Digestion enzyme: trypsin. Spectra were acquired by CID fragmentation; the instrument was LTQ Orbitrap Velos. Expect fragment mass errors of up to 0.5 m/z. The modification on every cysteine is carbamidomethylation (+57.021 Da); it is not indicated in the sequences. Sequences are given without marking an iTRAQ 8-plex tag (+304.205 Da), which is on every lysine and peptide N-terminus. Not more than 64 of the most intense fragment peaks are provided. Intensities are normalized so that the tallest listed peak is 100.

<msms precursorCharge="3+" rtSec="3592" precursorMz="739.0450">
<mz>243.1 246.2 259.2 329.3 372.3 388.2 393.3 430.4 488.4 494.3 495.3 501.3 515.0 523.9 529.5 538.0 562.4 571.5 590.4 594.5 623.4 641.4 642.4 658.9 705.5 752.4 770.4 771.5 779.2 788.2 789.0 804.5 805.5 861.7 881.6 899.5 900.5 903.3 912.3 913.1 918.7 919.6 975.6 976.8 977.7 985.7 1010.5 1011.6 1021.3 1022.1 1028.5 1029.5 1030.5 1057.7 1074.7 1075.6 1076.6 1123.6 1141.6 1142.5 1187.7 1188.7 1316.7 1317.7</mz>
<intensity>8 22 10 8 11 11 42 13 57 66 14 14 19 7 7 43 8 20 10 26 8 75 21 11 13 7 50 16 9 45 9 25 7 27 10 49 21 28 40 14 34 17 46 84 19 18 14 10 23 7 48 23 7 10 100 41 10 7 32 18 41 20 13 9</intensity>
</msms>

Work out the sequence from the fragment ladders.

With m/z 739.0450 and charge 3+, the precursor has a neutral mass of 2214.113 Da.

Series: y; read from: C-terminus; start: water plus a proton (19.018):
y2 246.2: +227.2 = a gap, perhaps A + R, or L/I + N, or Q + V
y3 393.3: +147.1 = a mass that would fit F, or M(+15.99)
y4 494.3: +101.0 = T
y5 641.4: +147.1 = F
y6 770.4: +129.0 = E
y7 899.5: +129.1 = E
y8 1028.5: +129.0 = E
y9 1141.6: +113.1 = L/I
Beyond the last y ion, up to the whole peptide (MH+): 1073.5 = an unresolved gap

Stepping through the b ions from the N-terminus, beginning from a proton (1.007):
b? 590.4: +589.4 = a gap, perhaps E + R, or V + W, after taking off the terminal +304.21
b? 705.5: +115.1 = D
b? 804.5: +99.0 = V
b? 918.7: +114.2 = N
b? 975.6: +56.9 = G
b? 1074.7: +99.1 = V
b? 1187.7: +113.0 = L/I
b? 1316.7: +129.0 = E

These singly charged ions give only part of the sequence: [589.4]DVNGVLEEEFT[147.1][227.2]. Leu and Ile weigh the same, so both are written L.

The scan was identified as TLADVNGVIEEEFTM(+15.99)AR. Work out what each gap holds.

Gap 589.4 -> (+304.21)-TLA (589.374)
Gap 147.1 -> M(+15.99) (147.035)
Gap 227.2 -> AR (227.138)
The peptide's calculated mass is 2214.115 Da.

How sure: 0.99
Fragment annotation: {"1074.7": "b8", "976.8": "b15-H2O^2", "641.4": "y5", "494.3": "y4", "488.4": "b7^2", "770.4": "y6", "899.5": "y7", "1028.5": "y8", "975.6": "b7", "788.2": "b12^2", "538.0": "b8^2", "393.3": "y3", "1075.6": "b8 13C", "1187.7": "b9", "912.3": "b14^2", "918.7": "b6", "1141.6": "y9", "861.7": "b13^2", "594.5": "b9^2", "804.5": "b5", "1029.5": "y8 13C", "1021.3": "b16^2", "246.2": "y2", "900.5": "y7 13C", "642.4": "y5 13C", "1188.7": "b9 13C", "571.5": "y9^2", "515.0": "y8^2", "1142.5": "y9 13C", "985.7": "b15^2", "919.6": "b6 13C", "771.5": "y6 13C", "1010.5": "y8-H2O", "495.3": "y4 13C", "705.5": "b4", "1316.7": "b10", "658.9": "b10^2", "590.4": "b3", "1011.6": "y8-H2O 13C", "1057.7": "b8-NH3", "779.2": "b12-H2O^2", "1317.7": "b10 13C", "562.4": "a3 or y9-H2O^2", "623.4": "y5-H2O", "1123.6": "y9-H2O", "752.4": "y6-H2O", "805.5": "b5 13C"}